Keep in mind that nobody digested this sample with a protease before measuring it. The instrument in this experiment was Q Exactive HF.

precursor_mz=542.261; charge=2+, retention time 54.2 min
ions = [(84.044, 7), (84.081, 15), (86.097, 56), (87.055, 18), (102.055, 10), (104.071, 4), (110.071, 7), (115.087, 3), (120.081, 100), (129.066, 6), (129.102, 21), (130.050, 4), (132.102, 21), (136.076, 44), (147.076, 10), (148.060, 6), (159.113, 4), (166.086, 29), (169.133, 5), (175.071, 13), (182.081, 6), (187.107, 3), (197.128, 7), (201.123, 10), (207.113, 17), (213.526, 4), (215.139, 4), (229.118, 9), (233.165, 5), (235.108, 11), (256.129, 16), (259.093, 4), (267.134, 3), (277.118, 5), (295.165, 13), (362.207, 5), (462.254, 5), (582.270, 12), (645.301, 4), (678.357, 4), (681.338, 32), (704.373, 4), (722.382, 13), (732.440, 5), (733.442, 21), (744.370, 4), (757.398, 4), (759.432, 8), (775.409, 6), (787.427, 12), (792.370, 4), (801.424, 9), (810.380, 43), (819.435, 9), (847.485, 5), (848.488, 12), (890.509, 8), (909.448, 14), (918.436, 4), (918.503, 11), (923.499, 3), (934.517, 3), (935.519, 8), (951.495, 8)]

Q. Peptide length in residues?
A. It has 9 residues.

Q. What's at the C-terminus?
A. F = phenylalanine.

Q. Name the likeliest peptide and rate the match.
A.
1. SSVEVRMEF 0.99

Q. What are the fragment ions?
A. [(84.044, "imm. E-18"), (102.055, "imm. E"), (120.081, "imm. F"), (147.076, "a(2)"), (166.086, "y(1)"), (175.071, "b(2)"), (256.129, "b(3)-18"), (277.118, "y(2)-18"), (582.270, "y(4)"), (681.338, "y(5)"), (792.370, "y(6)-18"), (810.380, "y(6)"), (909.448, "y(7)"), (918.436, "b(8)")]

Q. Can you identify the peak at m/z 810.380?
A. The peak at m/z 810.380 is the ion y(6), which here means the last 6 residues (EVRMEF), charge 1+.